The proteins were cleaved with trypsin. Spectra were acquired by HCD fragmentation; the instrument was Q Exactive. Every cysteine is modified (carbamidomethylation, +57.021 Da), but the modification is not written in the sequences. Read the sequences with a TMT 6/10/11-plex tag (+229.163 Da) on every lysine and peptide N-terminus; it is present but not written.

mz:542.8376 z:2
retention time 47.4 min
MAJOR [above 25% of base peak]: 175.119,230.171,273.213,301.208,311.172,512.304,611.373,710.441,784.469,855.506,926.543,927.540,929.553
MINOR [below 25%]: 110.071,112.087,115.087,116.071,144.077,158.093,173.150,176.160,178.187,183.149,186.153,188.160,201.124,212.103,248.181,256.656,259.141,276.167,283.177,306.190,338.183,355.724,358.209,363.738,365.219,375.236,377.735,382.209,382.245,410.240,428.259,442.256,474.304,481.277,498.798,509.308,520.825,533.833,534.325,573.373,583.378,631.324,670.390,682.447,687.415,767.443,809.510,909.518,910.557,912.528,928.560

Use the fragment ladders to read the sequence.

Precursor neutral mass is 1083.661 Da (m/z 542.8376, charge state 2+).

Stepping through the y ions from the C-terminus, beginning from water plus a proton (19.018):
y1 175.119: +156.101 = R
y2 276.167: +101.048 = T
y3 375.236: +99.069 = V
y4 474.304: +99.068 = V
y5 573.373: +99.069 = V
y6 687.415: +114.042 = N
y7 784.469: +97.054 = P
What is left from the last y ion to MH+: 300.20 = A with the terminal +229.16

The b series goes from the N-terminus, and its starting value is a proton (1.007):
b1 301.208: +300.201 = A with the terminal +229.16
b3 512.304: +211.096 = possibly N + P
b4 611.373: +99.069 = V
b5 710.441: +99.068 = V
b6 809.510: +99.069 = V
b7 910.557: +101.047 = T
The whole peptide (MH+ - H2O) lies 156.10 above the last b ion, matching R

The peptide assignment is APNVVVTR, for which the calculated mass is 1083.660 Da.

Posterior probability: 0.99
Labelled peaks:
m/z 784.469: y7
m/z 230.171: whole tag
m/z 611.373: b4
m/z 175.119: y1
m/z 301.208: b1
m/z 710.441: b5
m/z 273.213: a1
m/z 512.304: b3
m/z 311.172: internal-PNV
m/z 410.240: internal-PNVV
m/z 259.141: y2-NH3
m/z 809.510: b6
m/z 212.103: internal-PN
m/z 583.378: a4
m/z 158.093: y1-NH3
m/z 687.415: y6
m/z 276.167: y2
m/z 358.209: y3-NH3
m/z 533.833: p-H2O++
m/z 375.236: y3
m/z 509.308: internal-PNVVV
m/z 573.373: y5
m/z 682.447: a5
m/z 474.304: y4
m/z 767.443: y7-NH3
m/z 112.087: imm. R-NH3
m/z 201.124: internal-VT
m/z 534.325: p-NH3++
m/z 670.390: y6-NH3
m/z 910.557: b7